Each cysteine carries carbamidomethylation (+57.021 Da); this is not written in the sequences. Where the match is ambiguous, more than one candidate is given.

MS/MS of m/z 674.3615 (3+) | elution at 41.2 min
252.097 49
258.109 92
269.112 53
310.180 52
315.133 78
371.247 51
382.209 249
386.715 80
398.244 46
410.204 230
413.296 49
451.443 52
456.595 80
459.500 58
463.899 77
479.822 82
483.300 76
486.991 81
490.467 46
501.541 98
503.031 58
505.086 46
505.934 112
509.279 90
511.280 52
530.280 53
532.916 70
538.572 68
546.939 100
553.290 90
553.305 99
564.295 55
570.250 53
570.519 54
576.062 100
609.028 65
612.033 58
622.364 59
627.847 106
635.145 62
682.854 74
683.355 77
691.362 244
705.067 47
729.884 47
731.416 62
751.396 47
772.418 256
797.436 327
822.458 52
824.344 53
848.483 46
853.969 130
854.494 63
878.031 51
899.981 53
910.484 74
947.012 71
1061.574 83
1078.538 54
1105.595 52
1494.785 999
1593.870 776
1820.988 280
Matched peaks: 258.109 is b3+; 315.133 is b4+; 386.715 is y7++; 410.204 is b5-H2O+; 509.279 is b6-H2O+; 553.305 is y10++; 622.364 is b7-H2O+; 682.854 is y12-NH3++; 683.355 is y12-NH3++ 13C; 691.362 is y12++; 751.396 is b8-H2O+; 772.418 is y7+; 797.436 is y14++; 853.969 is y15++; 1105.595 is y10+; 1494.785 is y13+; 1593.870 is y14+; 1820.988 is y17+
Putative peptide: EAGGIVIEFPVHPIQETGK, probability 90%
Formula: C92H145N23O28
Intensity explained: 56%
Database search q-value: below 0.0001
Source protein: Dehydratase, IlvD/Edd family (BruAb2_0293, Q579F7)
Order not fixed by the main ion series: E1-A2, E8-F9, P10-H12, P13-K19

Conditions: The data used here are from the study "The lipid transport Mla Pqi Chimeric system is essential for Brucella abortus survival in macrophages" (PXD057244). Material from Brucella abortus was analysed. Experimental condition: material: cell lysate; extract: Strep-tag affinity pull-down of MpcA (MagStrep XT beads). Digestion enzyme: trypsin. Source instrument: timsTOF Pro.